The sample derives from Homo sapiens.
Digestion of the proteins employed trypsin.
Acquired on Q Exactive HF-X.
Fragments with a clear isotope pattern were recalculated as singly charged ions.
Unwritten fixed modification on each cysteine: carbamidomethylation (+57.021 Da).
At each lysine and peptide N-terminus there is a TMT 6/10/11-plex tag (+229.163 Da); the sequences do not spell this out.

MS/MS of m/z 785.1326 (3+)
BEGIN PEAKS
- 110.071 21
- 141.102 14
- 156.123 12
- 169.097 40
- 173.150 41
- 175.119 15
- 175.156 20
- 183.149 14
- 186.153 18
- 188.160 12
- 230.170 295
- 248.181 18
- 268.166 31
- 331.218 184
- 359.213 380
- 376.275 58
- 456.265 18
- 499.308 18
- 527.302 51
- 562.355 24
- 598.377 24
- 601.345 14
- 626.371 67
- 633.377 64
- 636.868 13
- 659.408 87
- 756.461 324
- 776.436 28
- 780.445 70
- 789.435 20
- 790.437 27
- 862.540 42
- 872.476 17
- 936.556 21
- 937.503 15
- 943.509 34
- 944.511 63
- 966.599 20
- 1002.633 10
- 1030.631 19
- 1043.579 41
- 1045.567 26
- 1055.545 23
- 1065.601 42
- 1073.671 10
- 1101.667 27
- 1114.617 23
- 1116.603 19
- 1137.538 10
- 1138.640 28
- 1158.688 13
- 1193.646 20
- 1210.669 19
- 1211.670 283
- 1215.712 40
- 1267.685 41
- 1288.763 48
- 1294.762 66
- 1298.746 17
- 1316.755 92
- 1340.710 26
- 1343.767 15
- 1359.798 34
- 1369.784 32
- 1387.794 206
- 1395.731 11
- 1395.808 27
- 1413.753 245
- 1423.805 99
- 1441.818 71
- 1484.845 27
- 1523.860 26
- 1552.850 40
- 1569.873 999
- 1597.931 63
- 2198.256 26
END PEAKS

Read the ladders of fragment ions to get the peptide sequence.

A neutral mass of 2352.376 Da follows from the precursor at m/z 785.1326 with charge 3+.

With water plus a proton (19.018) as the starting point, the y ladder from the C-terminus reads:
y1 376.275: +357.257 = K(+229.16)
y2 562.355: +186.080 = W
y3 659.408: +97.053 = P
y4 756.461: +97.053 = P
y6 966.599: +210.138 = possibly L/I + P (order not shown)
From the end of the y ladder to the whole peptide (MH+): 1386.78 = a stretch that the mass alone does not identify

b series read N-terminus first; origin at a proton (1.007):
b ion 862.540: +861.533 = a stretch that the mass alone does not identify
b ion 1030.631: +168.091 = possibly A + P (order not shown)
b ion 1101.667: +71.036 = A
b ion 1158.688: +57.021 = G
b ion 1215.712: +57.024 = G
b ion 1316.755: +101.043 = T
b ion 1387.794: +71.039 = A
b ion 1484.845: +97.051 = P
b ion 1597.931: +113.086 = L/I

Partial sequence: (861.533 Da)(168.091 Da)AGGTAPLPPWK. Read L as L or I.

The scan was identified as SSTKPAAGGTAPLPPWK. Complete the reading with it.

- [+229.1629]-SSTK[+229.1629]: calculated 861.533, observed 861.533
- PA: calculated 168.090, observed 168.091
Peptide mass: 2352.377 Da (calculated).

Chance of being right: 99%
Assigned peaks: {"intact tag": 230.170, "y1": 376.275, "y2": 562.355, "y3": 659.408, "y4": 756.461, "b4": 862.540, "y6": 966.599, "a6": 1002.633, "b6": 1030.631, "a7": 1073.671, "b7": 1101.667, "b8": 1158.688, "b9": 1215.712, "a10": 1288.763, "b10-H2O": 1298.746, "b10": 1316.755, "a11": 1359.798, "b11-H2O": 1369.784, "b11": 1387.794, "b12": 1484.845, "b13": 1597.931}